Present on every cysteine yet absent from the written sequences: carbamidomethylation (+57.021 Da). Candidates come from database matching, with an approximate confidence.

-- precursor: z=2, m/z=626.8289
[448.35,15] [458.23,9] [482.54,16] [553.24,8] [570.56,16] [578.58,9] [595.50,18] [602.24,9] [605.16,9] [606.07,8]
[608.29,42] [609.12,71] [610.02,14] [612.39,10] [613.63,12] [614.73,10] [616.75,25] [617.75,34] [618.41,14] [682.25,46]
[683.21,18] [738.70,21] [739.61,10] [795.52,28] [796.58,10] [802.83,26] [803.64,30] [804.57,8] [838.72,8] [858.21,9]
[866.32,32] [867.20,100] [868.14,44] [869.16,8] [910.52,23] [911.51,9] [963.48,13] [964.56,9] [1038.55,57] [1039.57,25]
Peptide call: LTGADLSFGPFK
Estimated confidence: 99%
PTMs: none
Mass error: -5.3 ppm
Explained intensity: 35%
Bond coverage: 7 of 11
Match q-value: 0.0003
Peak assignments:
ion	m/z
y10	1038.55
y6	682.25
precursor-H2O(2+)	617.75
y7	795.52
y10 isotope	1039.57
y8	910.52
y6 isotope	683.21
y5	595.50
y11(2+)	570.56
y4	448.35
y7 isotope	796.58
y8 isotope	911.51
b5	458.23

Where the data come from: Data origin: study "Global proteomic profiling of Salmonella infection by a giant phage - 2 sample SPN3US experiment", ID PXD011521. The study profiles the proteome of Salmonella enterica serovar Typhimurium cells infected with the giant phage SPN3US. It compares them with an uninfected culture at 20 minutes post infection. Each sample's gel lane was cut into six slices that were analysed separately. Digest: trypsin. Run on LTQ Orbitrap Velos. Low-resolution MS/MS; allow 0.5 m/z on fragment masses.